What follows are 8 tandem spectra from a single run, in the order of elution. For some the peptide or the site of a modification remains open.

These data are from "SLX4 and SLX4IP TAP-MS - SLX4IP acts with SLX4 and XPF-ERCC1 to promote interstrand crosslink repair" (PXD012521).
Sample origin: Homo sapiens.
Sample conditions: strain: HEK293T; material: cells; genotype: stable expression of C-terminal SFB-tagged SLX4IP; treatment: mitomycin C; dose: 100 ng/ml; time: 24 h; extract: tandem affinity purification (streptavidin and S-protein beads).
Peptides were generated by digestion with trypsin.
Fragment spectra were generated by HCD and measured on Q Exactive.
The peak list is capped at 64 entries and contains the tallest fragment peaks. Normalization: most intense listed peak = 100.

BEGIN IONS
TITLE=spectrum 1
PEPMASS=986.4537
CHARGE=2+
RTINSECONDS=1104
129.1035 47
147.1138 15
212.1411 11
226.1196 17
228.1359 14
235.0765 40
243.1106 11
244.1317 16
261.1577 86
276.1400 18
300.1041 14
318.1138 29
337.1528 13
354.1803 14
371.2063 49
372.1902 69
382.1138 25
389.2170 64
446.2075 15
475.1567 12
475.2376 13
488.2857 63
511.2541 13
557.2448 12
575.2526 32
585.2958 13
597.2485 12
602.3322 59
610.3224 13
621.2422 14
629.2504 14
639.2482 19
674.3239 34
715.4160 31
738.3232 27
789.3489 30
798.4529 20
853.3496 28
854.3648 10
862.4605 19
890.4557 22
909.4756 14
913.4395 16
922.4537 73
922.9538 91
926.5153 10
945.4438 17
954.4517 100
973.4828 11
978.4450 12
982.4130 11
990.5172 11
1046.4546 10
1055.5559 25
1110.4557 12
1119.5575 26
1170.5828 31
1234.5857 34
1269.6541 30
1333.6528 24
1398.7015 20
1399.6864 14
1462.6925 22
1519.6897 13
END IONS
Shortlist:
- MSM[Dioxidation]KEVDEQM[Oxidation]LNVQNK (60%)
- M[Dioxidation]SMKEVDEQM[Oxidation]LNVQNK (30%)
The peaks do not settle the modification site.
Fragment assignments, assuming the first: 129.1035 y1-H2O+ | 147.1138 y1+ | 228.1359 int. LN | 243.1106 int. QN | 244.1317 y2-NH3+ | 261.1577 y2+ | 371.2063 y3-H2O+ | 372.1902 y3-NH3+ | 382.1138 b3+ | 389.2170 y3+ | 488.2857 y4+ | 602.3322 y5+ | 621.2422 b5-H2O+ | 629.2504 b10++ | 639.2482 b5+ | 715.4160 y6+ | 738.3232 b6+ | 798.4529 y7-CH4SO+ | 853.3496 b7+ | 862.4605 y7+ | 926.5153 y8-CH4SO+ | 954.4517 precursor-CH4SO++ | 973.4828 y8-NH3+ | 990.5172 y8+ | 1055.5559 y9-CH4SO+ | 1110.4557 b9+ | 1119.5575 y9+ | 1170.5828 y10-CH4SO+ | 1234.5857 y10+ | 1269.6541 y11-CH4SO+ | 1333.6528 y11+ | 1398.7015 y12-CH4SO+ | 1462.6925 y12+ | 1519.6897 b13-CH4SO+

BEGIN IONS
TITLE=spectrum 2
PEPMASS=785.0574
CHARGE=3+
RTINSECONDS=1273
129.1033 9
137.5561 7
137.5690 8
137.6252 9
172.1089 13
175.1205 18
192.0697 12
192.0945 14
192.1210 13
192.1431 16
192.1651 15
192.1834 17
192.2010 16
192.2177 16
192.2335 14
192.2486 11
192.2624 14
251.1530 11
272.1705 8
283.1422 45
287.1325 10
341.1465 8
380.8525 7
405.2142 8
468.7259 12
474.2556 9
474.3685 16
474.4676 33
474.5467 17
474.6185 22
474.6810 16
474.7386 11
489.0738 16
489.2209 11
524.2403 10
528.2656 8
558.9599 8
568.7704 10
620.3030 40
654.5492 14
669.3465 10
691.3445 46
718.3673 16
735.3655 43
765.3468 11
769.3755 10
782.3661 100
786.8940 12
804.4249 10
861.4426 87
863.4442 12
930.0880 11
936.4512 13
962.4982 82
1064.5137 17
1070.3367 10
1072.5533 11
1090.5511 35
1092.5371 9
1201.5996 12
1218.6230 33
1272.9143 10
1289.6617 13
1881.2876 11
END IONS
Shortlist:
- HLM[Oxidation]K[Formyl]NNPGQAQQTGLATNTER (90%)
Fragment assignments: 175.1205 y1+ | 251.1530 b2+ | 283.1422 int. PGQ | 287.1325 y2-NH3+ | 405.2142 y3+ | 468.7259 b8++ | 524.2403 b9-NH3++ | 620.3030 y5+ | 691.3445 y6+ | 718.3673 b6-CH4SO+ | 765.3468 b6-NH3+ | 782.3661 b6+ | 804.4249 y7+ | 861.4426 y8+ | 936.4512 b8+ | 962.4982 y9+ | 1064.5137 b9+ | 1072.5533 y10-H2O+ | 1090.5511 y10+ | 1201.5996 y11-NH3+ | 1218.6230 y11+ | 1289.6617 y12+

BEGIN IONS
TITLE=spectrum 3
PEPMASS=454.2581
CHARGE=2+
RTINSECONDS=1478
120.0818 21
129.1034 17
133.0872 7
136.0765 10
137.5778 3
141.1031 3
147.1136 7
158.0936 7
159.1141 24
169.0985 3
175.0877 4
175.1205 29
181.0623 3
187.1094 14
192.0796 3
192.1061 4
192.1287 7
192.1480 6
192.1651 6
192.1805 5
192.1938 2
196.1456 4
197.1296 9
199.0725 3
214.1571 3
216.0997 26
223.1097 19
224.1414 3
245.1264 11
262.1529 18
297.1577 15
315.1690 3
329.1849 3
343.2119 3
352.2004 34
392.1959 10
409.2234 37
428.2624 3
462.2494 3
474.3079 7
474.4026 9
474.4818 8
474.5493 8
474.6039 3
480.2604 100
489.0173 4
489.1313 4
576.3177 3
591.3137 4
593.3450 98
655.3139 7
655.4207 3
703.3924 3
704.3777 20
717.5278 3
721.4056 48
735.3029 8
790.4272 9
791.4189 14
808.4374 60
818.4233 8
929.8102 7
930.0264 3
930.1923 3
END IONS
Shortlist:
- VSQLAFSR (99%)
Fragment assignments: 120.0818 imm. F | 158.0936 y1-NH3+ | 159.1141 a2+ | 169.0985 b2-H2O+ | 175.1205 y1+ | 187.1094 b2+ | 216.0997 int. SQ | 245.1264 y2-NH3+ | 262.1529 y2+ | 297.1577 b3-H2O+ | 315.1690 b3+ | 329.1849 int. SQL | 352.2004 y6-H2O++ | 392.1959 y3-NH3+ | 409.2234 y3+ | 462.2494 y4-H2O+ | 480.2604 y4+ | 576.3177 y5-NH3+ | 593.3450 y5+ | 703.3924 y6-H2O+ | 704.3777 y6-NH3+ | 721.4056 y6+ | 790.4272 y7-H2O+ | 791.4189 y7-NH3+ | 808.4374 y7+

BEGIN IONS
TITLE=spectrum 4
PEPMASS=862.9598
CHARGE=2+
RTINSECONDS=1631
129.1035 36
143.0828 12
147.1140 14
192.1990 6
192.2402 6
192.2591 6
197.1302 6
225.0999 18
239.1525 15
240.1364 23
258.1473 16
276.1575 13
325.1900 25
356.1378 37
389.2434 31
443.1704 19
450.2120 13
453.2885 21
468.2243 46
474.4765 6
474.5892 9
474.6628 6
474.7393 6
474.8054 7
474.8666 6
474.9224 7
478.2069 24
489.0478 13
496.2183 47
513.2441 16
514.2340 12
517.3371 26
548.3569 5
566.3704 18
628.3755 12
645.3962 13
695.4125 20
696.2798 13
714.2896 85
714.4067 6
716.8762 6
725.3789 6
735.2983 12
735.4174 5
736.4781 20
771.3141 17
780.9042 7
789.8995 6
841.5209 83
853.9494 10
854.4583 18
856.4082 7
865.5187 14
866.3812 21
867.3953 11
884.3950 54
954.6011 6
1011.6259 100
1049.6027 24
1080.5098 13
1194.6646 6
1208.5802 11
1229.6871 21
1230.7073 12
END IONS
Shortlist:
- AAESHW[Dioxidation]GLPVQKLEK (90%)
Fragment assignments: 129.1035 y1-H2O+ | 143.0828 b2+ | 147.1140 y1+ | 197.1302 int. PV | 225.0999 int. SH | 258.1473 y2-H2O+ | 276.1575 y2+ | 325.1900 int. PVQ | 356.1378 int. HW[Dioxidation] | 389.2434 y3+ | 443.1704 int. SHW[Dioxidation] | 453.2885 int. PVQK | 468.2243 a5+ | 478.2069 b5-H2O+ | 496.2183 b5+ | 517.3371 y4+ | 566.3704 int. PVQKL | 628.3755 y5-NH3+ | 645.3962 y5+ | 695.4125 int. PVQKLE | 696.2798 b6-H2O+ | 714.2896 b6+ | 716.8762 b13-NH3++ | 725.3789 b13++ | 771.3141 b7+ | 780.9042 b14-H2O++ | 789.8995 b14++ | 841.5209 y7+ | 853.9494 precursor-H2O++ | 854.4583 precursor-H2O++ M+1 | 866.3812 b8-H2O+ | 884.3950 b8+ | 954.6011 y8+ | 1011.6259 y9+ | 1080.5098 b10+ | 1208.5802 b11+ | 1229.6871 y10+

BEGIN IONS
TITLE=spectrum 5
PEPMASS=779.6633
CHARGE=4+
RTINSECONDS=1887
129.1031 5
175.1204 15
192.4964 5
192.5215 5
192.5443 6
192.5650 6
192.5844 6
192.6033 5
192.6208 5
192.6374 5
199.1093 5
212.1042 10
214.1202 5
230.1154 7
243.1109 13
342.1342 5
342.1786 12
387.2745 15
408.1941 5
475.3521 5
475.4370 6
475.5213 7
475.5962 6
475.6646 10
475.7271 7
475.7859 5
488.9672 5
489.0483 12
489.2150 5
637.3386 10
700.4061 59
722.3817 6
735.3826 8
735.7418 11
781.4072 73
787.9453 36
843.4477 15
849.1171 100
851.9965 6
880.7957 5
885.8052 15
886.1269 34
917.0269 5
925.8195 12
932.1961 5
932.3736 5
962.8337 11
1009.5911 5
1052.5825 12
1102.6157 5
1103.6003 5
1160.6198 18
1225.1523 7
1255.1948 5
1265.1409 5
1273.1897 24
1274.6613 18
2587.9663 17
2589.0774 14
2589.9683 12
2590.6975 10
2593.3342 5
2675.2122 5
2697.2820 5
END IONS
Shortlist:
- VNQTQPEDTSGQQKPHPGE[Methyl]RLKTGLLSR (10%)
- VNQTQPEDTSGQQK[Methyl]PHPGERLKTGLLSR (10%)
- VNQTQPEDTSGQQKPHPGERLK[Methyl]TGLLSR (10%)
- VNQTQPEDTSGQQKPHPGER[Methyl]LKTGLLSR (5%)
The peaks do not settle the modification site.
Fragment assignments, assuming the first: 175.1204 y1+ | 214.1202 b2+ | 342.1786 b3+ | 787.9453 y14++ | 849.1171 y23+++ | 851.9965 y15++ | 1102.6157 y20++ | 1273.1897 y23++

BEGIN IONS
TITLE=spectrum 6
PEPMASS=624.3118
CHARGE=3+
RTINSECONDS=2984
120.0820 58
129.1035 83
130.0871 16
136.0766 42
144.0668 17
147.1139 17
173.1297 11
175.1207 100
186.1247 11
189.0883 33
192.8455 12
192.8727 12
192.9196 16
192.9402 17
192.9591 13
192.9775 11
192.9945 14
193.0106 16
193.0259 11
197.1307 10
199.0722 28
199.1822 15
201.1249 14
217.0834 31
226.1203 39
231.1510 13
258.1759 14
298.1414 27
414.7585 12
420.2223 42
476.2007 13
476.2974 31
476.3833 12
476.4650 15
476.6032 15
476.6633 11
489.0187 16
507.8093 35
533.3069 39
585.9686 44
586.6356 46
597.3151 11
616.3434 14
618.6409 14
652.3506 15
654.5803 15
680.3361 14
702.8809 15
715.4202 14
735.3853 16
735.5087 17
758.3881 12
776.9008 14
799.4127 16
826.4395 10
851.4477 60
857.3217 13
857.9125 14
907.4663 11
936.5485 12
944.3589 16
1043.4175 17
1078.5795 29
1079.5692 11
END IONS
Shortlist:
- DTVETSSDSVIAEIARR with a sodium ion in place of a proton (+21.982 Da) (unlocalised) (90%)
Fragment assignments: 175.1207 y1+ | 189.0883 a2+ | 199.0722 b2-H2O+ | 217.0834 b2+ | 258.1759 y4++ | 298.1414 b3-H2O+ | 414.7585 y7++ | 507.8093 y9++ | 585.9686 y16+++ | 618.6409 precursor-NH3+++ | 652.3506 y12++ | 702.8809 y13++ | 715.4202 y6+ | 857.3217 b8+ | 944.3589 b9+ | 1043.4175 b10+

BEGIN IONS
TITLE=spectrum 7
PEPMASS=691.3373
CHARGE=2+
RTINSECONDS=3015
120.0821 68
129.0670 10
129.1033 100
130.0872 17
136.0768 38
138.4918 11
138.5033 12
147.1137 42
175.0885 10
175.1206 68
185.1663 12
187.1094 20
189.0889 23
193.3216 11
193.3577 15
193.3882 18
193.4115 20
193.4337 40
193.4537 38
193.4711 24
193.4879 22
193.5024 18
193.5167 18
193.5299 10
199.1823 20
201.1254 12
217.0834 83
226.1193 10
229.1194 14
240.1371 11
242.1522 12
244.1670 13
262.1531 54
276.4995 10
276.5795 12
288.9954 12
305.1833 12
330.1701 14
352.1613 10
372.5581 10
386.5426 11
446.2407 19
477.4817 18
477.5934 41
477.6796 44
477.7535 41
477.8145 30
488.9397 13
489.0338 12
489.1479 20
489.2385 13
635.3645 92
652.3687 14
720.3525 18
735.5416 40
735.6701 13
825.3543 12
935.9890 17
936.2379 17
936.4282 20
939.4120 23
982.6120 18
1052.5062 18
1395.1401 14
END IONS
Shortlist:
- SELLNELM[Dioxidation]DSAK (85%)
Fragment assignments: 129.1033 y1-H2O+ | 130.0872 y1-NH3+ | 147.1137 y1+ | 189.0889 a2+ | 201.1254 y2-NH3+ | 217.0834 b2+ | 305.1833 y3+ | 330.1701 b3+ | 939.4120 y8+ | 1052.5062 y9+

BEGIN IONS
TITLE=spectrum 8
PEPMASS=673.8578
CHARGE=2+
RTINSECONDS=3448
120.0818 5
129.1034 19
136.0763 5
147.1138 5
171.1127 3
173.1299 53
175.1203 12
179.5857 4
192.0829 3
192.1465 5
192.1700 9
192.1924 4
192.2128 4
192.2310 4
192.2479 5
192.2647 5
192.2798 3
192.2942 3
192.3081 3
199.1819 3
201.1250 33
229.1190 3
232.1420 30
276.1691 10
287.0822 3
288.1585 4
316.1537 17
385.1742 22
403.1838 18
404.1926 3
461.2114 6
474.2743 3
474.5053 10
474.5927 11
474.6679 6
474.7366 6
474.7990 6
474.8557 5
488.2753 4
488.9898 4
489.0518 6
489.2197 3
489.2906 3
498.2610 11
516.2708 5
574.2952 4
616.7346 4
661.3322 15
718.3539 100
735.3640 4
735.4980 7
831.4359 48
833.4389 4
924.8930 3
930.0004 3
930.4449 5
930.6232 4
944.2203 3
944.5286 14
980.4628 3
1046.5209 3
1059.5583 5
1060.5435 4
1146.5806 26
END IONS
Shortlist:
- SISDLIGSLNN[Deamidated]GR (95%)
Fragment assignments: 171.1127 int. IG | 173.1299 a2+ | 175.1203 y1+ | 201.1250 b2+ | 229.1190 int. DL | 232.1420 y2+ | 288.1585 b3+ | 316.1537 int. ISD | 385.1742 b4-H2O+ | 403.1838 b4+ | 461.2114 y4+ | 488.2753 a5+ | 498.2610 b5-H2O+ | 516.2708 b5+ | 574.2952 y5+ | 661.3322 y6+ | 718.3539 y7+ | 831.4359 y8+ | 944.5286 y9+ | 1059.5583 y10+ | 1146.5806 y11+